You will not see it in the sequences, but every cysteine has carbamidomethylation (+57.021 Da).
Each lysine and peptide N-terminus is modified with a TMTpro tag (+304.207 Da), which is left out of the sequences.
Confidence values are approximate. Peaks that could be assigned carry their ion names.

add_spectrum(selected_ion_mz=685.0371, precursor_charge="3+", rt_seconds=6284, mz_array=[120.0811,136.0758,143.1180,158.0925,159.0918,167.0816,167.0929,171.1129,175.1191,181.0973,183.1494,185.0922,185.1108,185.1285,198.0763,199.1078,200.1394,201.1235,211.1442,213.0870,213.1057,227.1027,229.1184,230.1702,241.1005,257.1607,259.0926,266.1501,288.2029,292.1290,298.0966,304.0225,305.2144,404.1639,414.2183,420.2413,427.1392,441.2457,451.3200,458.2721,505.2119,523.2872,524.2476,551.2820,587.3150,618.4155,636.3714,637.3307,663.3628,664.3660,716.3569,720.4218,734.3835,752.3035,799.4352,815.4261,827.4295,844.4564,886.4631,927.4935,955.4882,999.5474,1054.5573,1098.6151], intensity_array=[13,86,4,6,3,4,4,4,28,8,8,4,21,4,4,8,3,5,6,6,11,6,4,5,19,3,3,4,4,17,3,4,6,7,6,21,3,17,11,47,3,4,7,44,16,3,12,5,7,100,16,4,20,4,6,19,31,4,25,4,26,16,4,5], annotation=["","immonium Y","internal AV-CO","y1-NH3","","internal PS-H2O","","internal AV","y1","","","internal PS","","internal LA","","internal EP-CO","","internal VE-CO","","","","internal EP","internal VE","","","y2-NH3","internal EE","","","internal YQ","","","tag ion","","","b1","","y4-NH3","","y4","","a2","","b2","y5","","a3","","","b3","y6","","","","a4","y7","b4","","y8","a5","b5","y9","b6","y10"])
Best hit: DMLYQVLAVEEPSVR - 0.99
Mods: only the fixed ones | Elemental formula: C85[13C]7H150N20[15N]2O28S | Calculated mass: 2052.0886 Da | Matched intensity: 74% | Bonds covered: 12 of 14 | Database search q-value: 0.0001 | Neutral mass: 2052.089 Da | Residues the ladder does not order: P12-V14

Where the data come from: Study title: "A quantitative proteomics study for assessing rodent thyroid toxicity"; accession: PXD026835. Source organism: Rattus norvegicus. Male Wistar rats were fed the direct thyroid toxicant propylthiouracil or the indirect toxicant phenytoin at two doses for 2 or 4 weeks, or 4 weeks plus 2 weeks recovery, with vehicle-diet controls, to study thyroid toxicity by multi-omics. Liver and thyroid proteomes were measured in TMTpro 16-plex mixes, each combining treatment groups, controls and a pooled reference. The runs here are the two fractions of one liver TMT mix. The sample: strain: Wistar (RjHan:WI), male; material: liver; fraction: 2. The digesting enzyme was trypsin. Spectra were acquired by HCD fragmentation; the instrument was Q Exactive HF.